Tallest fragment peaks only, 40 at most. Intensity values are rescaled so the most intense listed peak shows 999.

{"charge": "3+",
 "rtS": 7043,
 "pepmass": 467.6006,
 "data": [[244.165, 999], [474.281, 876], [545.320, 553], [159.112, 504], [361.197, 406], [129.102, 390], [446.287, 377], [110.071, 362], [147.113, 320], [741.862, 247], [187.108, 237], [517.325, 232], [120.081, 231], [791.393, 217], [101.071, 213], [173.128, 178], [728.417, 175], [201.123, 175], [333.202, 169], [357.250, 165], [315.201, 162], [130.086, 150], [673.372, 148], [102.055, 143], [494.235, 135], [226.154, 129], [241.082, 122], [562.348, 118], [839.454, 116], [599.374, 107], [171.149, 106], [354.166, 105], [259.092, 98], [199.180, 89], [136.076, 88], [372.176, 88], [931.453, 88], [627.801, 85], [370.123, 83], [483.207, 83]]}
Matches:
- RGFLAQEELLPK	almost certain, 99%
Modifications: none
Chemical formula: C64H105N17O18
Monoisotopic mass: 1399.7823 Da
Source protein: Merlin (NF2, P35240)
Protein positions: 160-171
Taxon: Homo sapiens
Residues the ladder does not order: R1-F3
Peak identities: {"244.165": "y2", "474.281": "b4", "545.320": "b5", "361.197": "b3", "129.102": "y1-H2O", "446.287": "a4", "147.113": "y1", "517.325": "a5", "120.081": "imm F", "101.071": "imm Q", "728.417": "y6", "333.202": "a3", "357.250": "y3", "130.086": "y1-NH3", "673.372": "b6", "102.055": "imm E", "226.154": "y2-H2O", "241.082": "int EE-H2O", "839.454": "y7-NH3", "599.374": "y5", "354.166": "int EEL-H2O", "259.092": "int EE", "372.176": "int EEL", "931.453": "b8"}

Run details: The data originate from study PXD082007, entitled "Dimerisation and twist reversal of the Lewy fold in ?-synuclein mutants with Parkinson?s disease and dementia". Organism(s): Homo sapiens. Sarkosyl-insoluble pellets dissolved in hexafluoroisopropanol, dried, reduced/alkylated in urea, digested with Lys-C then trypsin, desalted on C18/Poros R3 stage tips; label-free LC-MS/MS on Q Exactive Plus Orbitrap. Experimental condition: material: brain; extract: sarkosyl-insoluble fraction; clinical group: Parkinson's disease; method: label-free LC-MS/MS, Q Exactive Plus. Proteins were cut into peptides with trypsin. The experiment used HCD for fragmentation.